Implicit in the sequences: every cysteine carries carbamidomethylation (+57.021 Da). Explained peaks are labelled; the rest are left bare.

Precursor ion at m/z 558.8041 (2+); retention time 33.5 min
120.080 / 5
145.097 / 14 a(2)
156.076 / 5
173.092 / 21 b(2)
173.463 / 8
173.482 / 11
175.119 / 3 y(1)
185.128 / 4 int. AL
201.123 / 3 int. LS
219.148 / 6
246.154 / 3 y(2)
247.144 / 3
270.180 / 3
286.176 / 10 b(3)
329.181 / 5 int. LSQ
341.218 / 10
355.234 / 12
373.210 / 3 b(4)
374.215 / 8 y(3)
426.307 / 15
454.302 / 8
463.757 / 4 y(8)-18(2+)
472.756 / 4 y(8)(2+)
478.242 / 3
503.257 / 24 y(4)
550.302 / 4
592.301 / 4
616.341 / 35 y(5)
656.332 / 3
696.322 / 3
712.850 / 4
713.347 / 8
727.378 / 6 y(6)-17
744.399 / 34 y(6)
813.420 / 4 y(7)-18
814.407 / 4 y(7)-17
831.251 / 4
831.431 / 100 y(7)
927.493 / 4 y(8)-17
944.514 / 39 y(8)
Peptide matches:
* TALSQLEQAR (prob. 0.99)
PTMs: none
Formula: C46H81N15O17
Calculated mass: 1115.5935 Da
Error: +0.1 ppm
Explained intensity: 73%
Bonds covered: 8 of 9
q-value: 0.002
Protein's organism: Schizosaccharomyces japonicus
Residues the ladder does not order: T1-A2

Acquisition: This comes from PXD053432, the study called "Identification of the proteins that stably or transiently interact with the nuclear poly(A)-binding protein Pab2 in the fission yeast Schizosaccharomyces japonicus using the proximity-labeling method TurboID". Sample: Schizosaccharomyces japonicus. Conditions of this sample: material: vegetative cells; genotype: parental strain (untagged); treatment: no bait (parental control); extract: streptavidin enrichment of biotinylated proteins. Protease used: trypsin. Peptides were fragmented with HCD and the spectra were recorded on Orbitrap Fusion.